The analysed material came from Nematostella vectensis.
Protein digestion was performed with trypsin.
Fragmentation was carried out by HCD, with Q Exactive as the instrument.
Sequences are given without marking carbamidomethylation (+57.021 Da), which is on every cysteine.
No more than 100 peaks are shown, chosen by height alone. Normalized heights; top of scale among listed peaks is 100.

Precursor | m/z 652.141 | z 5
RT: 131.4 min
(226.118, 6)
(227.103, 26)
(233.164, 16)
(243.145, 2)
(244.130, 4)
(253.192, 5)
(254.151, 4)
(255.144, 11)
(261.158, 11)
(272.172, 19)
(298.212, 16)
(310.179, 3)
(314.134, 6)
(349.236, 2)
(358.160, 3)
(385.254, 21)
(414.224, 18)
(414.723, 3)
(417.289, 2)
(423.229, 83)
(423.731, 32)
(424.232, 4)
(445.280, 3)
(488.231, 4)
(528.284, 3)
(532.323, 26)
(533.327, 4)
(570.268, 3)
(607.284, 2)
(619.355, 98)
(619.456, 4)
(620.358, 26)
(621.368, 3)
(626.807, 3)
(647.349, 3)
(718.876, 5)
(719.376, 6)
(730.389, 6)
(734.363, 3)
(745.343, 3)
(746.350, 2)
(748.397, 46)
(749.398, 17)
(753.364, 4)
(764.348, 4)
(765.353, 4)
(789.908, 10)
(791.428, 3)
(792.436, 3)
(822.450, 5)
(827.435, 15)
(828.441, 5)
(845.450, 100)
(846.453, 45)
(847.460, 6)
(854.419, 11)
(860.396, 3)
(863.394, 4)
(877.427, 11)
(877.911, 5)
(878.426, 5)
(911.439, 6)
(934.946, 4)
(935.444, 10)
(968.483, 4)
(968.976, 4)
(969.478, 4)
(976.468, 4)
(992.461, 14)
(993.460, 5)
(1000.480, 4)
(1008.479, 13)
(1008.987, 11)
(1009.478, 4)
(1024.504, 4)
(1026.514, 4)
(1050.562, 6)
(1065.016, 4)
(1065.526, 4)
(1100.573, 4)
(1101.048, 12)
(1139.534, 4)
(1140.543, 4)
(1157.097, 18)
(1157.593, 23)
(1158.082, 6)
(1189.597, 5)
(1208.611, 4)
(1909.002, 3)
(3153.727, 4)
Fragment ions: {"227.103": "PE internal", "233.164": "IF-CO internal", "243.145": "NK internal", "244.130": "DK internal", "255.144": "y2-NH3", "261.158": "IF internal", "272.172": "y2", "298.212": "b3", "310.179": "y5^2", "314.134": "PES internal", "358.160": "DLE internal", "385.254": "y3", "414.224": "y7-H2O^2", "414.723": "y7-H2O^2+i", "423.229": "y7^2", "423.731": "y7^2+i", "424.232": "y7^2+2i", "445.280": "b4", "488.231": "NKMN internal", "532.323": "b5", "533.327": "b5+i", "619.355": "y5", "620.358": "y5+i", "647.349": "b6", "718.876": "b13^2", "719.376": "b13^2+i", "730.389": "y6-H2O", "748.397": "y6", "749.398": "y6+i", "789.908": "y13^2", "827.435": "y7-H2O", "828.441": "y7-H2O+i", "845.450": "y7", "846.453": "y7+i", "847.460": "y7+2i", "854.419": "y14^2", "968.483": "y16^2", "968.976": "y16^2+i", "969.478": "y16^2+2i", "1050.562": "b9", "1157.097": "b20^2", "1157.593": "b20^2+i", "1189.597": "y10", "1208.611": "b11"}
Suggested sequence: LAIFSDKFQTGLDLEFNKMNVPESFLPR (near certain, 99%)
Modified residues: none
Share of listed intensity explained: 78%
Protein: Vitellogenin (NEMVEDRAFT_v1g205229, A7S177)
Residues: 717-744
Species: Nematostella vectensis